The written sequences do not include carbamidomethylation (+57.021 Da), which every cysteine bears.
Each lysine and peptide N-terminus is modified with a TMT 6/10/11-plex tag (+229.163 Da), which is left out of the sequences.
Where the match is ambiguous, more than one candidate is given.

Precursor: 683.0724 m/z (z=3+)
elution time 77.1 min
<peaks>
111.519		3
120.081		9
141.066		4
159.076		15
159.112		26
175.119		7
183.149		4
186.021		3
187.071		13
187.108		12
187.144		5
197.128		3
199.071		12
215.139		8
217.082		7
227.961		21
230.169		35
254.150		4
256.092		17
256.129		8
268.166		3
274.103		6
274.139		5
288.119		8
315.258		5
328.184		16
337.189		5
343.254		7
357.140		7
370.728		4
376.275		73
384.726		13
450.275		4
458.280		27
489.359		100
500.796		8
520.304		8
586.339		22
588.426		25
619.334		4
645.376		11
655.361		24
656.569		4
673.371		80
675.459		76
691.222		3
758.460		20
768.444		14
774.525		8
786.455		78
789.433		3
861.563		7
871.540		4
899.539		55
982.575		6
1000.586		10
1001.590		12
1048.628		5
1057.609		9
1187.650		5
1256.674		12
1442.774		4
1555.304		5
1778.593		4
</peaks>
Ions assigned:
| m/z | ion |
|---|---|
| 376.28 | y1 +K |
| 489.36 | y2 +I |
| 588.43 | y3 +V |
| 675.46 | y4 +S |
| 774.53 | y5 +V |
| 861.56 | y6 +S |
| 343.25 | b1 +I |
| 458.28 | b2 +D |
| 586.34 | b3 +Q |
| 673.37 | b4 +S |
| 786.46 | b5 +I |
| 899.54 | b6 +L |
| 1000.59 | b7 +T |
| 1057.61 | b8 +G |
| 655.36 | b4-18 |
| 768.44 | b5-18 |
| 982.58 | b7-18 |
| 315.26 | a1 |
| 645.38 | a4 |
| 758.46 | a5 |
| 871.54 | a6 |
| 141.07 | internal TG-18 |
| 159.08 | internal TG |
| 159.11 | internal SV-28 |
| 187.07 | internal GE |
| 187.11 | internal SV |
| 187.14 | internal LT-28 |
| 197.13 | internal LT-18 |
| 199.07 | internal ES-18 |
| 215.14 | internal LT |
| 217.08 | internal ES |
| 256.09 | internal GES-18 |
| 256.13 | internal SVS-18 |
| 274.10 | internal GES |
| 274.14 | internal SVS |
| 288.12 | internal TGE |
| 230.17 | cleaved tag |
| 1001.59 | b7 M+1 |
Possible identities:
1) IDQSILTGESVSVIK	99%
Modified residues: only the fixed ones
Elemental formula: C85[13C]8H161N19[15N]2O29
Intensity explained: 84%
Bond coverage: 14 of 14
From protein: Calcium-transporting ATPase sarcoplasmic/endoplasmic reticulum type (SERCA, P22700)
Protein positions: 175-189
Precursor neutral mass: 2046.195 Da

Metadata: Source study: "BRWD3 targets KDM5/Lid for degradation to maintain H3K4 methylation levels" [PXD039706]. The sample under study is from Drosophila melanogaster. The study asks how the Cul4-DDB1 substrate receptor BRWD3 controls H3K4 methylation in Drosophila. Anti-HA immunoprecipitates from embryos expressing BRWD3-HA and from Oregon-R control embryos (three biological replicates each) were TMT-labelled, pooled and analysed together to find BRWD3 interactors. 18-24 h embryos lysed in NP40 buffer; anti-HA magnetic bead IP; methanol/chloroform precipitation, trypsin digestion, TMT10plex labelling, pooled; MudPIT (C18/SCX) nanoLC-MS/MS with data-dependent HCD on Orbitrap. Recorded for this sample: material: embryos; time: 18-24 h after egg laying; extract: anti-HA immunoprecipitation; mixed conditions: BRWD3-HA IP and Oregon-R control IP, 3 replicates each. enzyme=trypsin. Instrument: Orbitrap Fusion (fragmentation by HCD).